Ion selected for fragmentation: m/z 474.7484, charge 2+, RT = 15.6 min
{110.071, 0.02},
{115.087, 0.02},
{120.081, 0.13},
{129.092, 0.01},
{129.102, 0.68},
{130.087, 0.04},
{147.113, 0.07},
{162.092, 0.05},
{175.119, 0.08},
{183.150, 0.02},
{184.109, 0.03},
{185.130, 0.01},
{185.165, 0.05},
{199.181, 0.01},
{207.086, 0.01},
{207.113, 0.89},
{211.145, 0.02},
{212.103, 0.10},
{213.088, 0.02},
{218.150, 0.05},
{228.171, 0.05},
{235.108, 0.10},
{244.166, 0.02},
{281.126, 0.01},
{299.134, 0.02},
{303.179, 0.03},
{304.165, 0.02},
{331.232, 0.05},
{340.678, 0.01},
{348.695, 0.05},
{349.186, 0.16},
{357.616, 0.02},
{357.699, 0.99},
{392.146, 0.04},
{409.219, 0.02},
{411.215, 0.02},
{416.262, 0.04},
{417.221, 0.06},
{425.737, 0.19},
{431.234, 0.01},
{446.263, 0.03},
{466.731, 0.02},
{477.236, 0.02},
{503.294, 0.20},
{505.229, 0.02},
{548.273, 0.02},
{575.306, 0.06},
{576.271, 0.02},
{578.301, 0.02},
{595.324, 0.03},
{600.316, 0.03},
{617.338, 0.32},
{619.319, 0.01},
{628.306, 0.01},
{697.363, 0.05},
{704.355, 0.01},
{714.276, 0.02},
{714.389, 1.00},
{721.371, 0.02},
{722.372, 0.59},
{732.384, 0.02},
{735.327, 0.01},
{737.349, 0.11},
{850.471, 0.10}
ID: SFPNSLQR
Confidence: 0.99
Modified residues: none; Chemical formula: C41H65N13O13; Calculated monoisotopic mass: 947.4825 Da; Intensity explained: 61%; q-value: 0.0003; Residues whose order the peaks leave open: none
Fragment annotation:
120.081  imm F
175.119  y1
184.109  PN-CO internal
207.113  a2
212.103  PN internal
235.108  b2
281.126  PNS-H2O internal
299.134  PNS internal
303.179  y2
304.165  a3
348.695  y6-H2O++
349.186  y6-NH3++
357.699  y6++
416.262  y3
431.234  y7++
503.294  y4
600.316  y5-NH3
617.338  y5
628.306  b6-H2O
697.363  y6-NH3
714.389  y6
Likely interfering peptide: VKFEDLAK, charge 2, m/z 475.27; its peaks: y1 147.113, y2 218.150, b2 228.171, y3 331.232, y4 446.263, y5 575.306, y6 722.372, y7 850.471

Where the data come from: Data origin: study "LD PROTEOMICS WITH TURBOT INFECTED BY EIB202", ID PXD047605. The biological source of the sample is Scophthalmus maximus. Conditions of this sample: material: liver lipid droplets; time: 48 hours post-injection; treatment: PBS injection (control). Digestion was done with trypsin. Spectra from Q Exactive HF, fragmentation method HCD.